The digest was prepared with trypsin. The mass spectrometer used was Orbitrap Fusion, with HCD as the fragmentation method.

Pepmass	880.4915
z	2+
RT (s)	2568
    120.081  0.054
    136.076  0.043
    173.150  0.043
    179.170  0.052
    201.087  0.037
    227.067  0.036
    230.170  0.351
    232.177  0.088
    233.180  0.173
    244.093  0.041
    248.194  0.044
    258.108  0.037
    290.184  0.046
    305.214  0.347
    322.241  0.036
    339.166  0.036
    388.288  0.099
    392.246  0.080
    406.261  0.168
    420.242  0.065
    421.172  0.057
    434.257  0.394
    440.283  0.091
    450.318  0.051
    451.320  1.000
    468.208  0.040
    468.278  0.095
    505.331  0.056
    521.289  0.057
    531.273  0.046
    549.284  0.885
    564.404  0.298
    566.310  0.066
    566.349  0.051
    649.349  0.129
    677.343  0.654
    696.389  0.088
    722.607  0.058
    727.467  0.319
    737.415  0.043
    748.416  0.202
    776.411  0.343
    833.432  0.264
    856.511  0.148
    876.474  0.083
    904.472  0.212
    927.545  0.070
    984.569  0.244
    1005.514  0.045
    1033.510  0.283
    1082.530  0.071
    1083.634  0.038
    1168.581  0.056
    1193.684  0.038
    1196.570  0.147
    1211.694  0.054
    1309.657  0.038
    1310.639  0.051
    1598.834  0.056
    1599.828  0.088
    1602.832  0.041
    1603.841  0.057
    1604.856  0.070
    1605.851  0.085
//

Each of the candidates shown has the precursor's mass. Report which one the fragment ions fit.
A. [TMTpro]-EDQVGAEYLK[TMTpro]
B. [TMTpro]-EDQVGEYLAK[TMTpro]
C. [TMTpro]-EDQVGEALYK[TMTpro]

A, namely [TMTpro]-EDQVGAEYLK[TMTpro].

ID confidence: 0.99
Labelled peaks: y(1) (451.320) | y(2) (564.404) | y(3) (727.467) | y(4) (856.511) | y(5) (927.545) | y(6) (984.569) | y(7) (1083.634) | y(8) (1211.694) | b(1) (434.257) | b(2) (549.284) | b(3) (677.343) | b(4) (776.411) | b(5) (833.432) | b(6) (904.472) | b(7) (1033.510) | b(8) (1196.570) | b(9) (1309.657) | y(8)-H2O (1193.684) | b(2)-H2O (531.273) | a(1) (406.261) | a(2) (521.289) | a(3) (649.349) | a(4) (748.416) | a(6) (876.474) | a(7) (1005.514) | a(8) (1168.581) | int AE (201.087) | int DQ (244.093) | int GAE (258.108) | int GAEY (421.172) | immonium Y (136.076) | cleaved tag (305.214)